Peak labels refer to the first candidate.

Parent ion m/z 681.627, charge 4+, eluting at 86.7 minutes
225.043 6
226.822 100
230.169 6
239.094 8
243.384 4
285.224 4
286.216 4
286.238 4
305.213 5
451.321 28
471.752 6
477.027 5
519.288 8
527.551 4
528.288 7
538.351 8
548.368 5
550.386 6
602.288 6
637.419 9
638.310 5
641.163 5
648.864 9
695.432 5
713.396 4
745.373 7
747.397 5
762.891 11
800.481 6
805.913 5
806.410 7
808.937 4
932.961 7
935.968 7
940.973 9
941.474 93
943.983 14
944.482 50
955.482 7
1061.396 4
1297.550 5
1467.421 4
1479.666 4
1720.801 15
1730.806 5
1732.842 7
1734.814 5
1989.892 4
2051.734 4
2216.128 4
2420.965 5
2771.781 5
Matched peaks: 451.321: y1 +K[TMTpro], 550.386: y2 +V, 637.419: y3 +S, 800.481: y4 +Y, 471.752: b6^2, 528.288: b7^2 +L, 648.864: b9^2 +IQ, 805.913: b12^2 +QAD, 519.288: b7-H2O^2, 305.213: intact tag, 806.410: b12^2 isotope
Rank 1: [TMTpro]-QGHIDSLIQQADEALYSVK[TMTpro] [90%]
Modified residues: a TMTpro tag on the N-terminus and a TMTpro tag on K19
Molecular formula: C108[13C]14H197N27[15N]4O38
Theoretical neutral mass: 2722.4787 Da
Bond coverage: 8 of 18

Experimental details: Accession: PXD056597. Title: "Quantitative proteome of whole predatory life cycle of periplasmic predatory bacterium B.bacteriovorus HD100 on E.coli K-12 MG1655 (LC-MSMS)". The sample analysed here came from Bdellovibrio bacteriovorus HD100. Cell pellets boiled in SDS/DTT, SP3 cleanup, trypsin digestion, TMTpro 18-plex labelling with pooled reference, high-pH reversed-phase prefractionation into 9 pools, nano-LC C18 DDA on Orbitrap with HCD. The sample: strain: HD100 and K-12 MG1655; material: cell pellet; genotype: wild type; medium: Ca/HEPES buffer. Enzyme used for proteolysis: trypsin. The instrument was Orbitrap Fusion Lumos.